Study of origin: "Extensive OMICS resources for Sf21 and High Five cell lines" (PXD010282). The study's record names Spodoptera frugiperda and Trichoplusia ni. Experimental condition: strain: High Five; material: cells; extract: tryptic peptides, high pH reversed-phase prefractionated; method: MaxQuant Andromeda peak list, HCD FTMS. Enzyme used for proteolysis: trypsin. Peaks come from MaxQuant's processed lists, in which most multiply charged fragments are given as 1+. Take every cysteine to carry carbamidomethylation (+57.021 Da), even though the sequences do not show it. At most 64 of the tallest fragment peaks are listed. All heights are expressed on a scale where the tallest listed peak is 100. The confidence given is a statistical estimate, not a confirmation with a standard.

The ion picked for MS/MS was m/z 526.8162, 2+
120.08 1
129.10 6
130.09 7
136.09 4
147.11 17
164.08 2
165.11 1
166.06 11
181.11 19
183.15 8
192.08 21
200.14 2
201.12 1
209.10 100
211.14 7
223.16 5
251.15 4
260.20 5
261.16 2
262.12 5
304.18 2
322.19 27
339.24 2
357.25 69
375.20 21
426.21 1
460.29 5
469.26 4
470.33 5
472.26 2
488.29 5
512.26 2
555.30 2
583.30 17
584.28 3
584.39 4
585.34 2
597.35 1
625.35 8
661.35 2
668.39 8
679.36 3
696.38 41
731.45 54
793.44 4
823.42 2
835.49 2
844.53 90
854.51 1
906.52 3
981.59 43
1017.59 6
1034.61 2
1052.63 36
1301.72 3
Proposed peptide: AHIFNIPLK
Chance of being right: 0.50
Other candidates: AHIFNIPIK, probability 0.50
Matched peaks (first sequence): imm(F) (120.08) | y(1)-H2O (129.10) | y(1)-NH3 (130.09) | y(1) (147.11) | a(2) (181.11) | IP-CO internal (183.15) | b(2) (209.10) | IP internal (211.14) | HI-CO internal (223.16) | HI internal (251.15) | y(2) (260.20) | IF internal (261.16) | FN internal (262.12) | b(3)-H2O (304.18) | b(3) (322.19) | y(3)-H2O (339.24) | y(3) (357.25) | IFN internal (375.20) | b(4) (469.26) | y(4) (470.33) | FNIP internal (472.26) | IFNI internal (488.29) | HIFN internal (512.26) | a(5) (555.30) | b(5) (583.30) | a(6) (668.39) | b(6)-NH3 (679.36) | b(6) (696.38) | y(6) (731.45) | b(7) (793.44) | y(7) (844.53) | b(8) (906.52) | y(8) (981.59) | prec (1052.63)